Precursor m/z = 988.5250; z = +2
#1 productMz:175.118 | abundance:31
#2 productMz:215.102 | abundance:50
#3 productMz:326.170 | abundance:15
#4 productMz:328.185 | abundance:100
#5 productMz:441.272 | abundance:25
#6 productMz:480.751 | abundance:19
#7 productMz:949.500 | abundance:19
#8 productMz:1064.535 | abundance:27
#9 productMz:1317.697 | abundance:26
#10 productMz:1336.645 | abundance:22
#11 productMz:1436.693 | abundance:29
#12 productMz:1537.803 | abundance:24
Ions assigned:
175.118	y1 +R
949.500	y8
1064.535	y9 +D
1436.693	y13
215.102	b2 +DV
328.185	b3 +L
441.272	b4 +I
Leading candidate: DVLIVTDGVDENLYLAAR - 90%
Modified residues: none; Formula: C87H142N22O30; Calculated monoisotopic mass: 1975.0262 Da; Bond coverage: 7 of 17; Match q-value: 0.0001; From protein: Large ribosomal subunit protein uL4 (rplD, Q9HWD6); Protein positions: 144-161; Measured neutral mass: 1975.035 Da; Residues the ladder does not order: D1-V2, T6-V9, E11-A17

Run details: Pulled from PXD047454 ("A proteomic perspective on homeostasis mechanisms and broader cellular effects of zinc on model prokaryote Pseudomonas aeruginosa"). Sample species: Pseudomonas aeruginosa PAO1. The sample: material: cells; medium: M9 minimal medium; time: 16 h (mid-log phase). The proteins were cleaved with trypsin. Instrument of acquisition: Q Exactive.